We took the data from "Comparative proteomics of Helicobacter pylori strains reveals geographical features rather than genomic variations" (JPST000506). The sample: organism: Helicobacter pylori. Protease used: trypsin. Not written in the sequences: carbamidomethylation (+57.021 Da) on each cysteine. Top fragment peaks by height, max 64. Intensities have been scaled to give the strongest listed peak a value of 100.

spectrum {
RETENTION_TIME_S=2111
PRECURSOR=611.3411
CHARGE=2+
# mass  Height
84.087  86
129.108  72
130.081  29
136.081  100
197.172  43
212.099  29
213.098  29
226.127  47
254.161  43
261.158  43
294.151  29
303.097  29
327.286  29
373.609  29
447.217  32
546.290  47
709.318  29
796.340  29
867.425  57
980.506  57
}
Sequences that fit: {"KIIASYVGENK": 0.99}
Modified residues: none; Formula: C55H92N14O17; Theoretical neutral mass: 1220.6765 Da; Mass error: -7.2 ppm; Matched intensity: 27%; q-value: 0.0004; Protein match: Succinyl-CoA:3-ketoacid coenzyme A transferase subunit A (scoA, P56006); Protein positions: 72-82; Protein's organism: Helicobacter pylori; Measured neutral mass: 1220.668 Da
Annotation: y2 at 261.158, y4 at 447.217, y5 at 546.290, y8 at 867.425, y9 at 980.506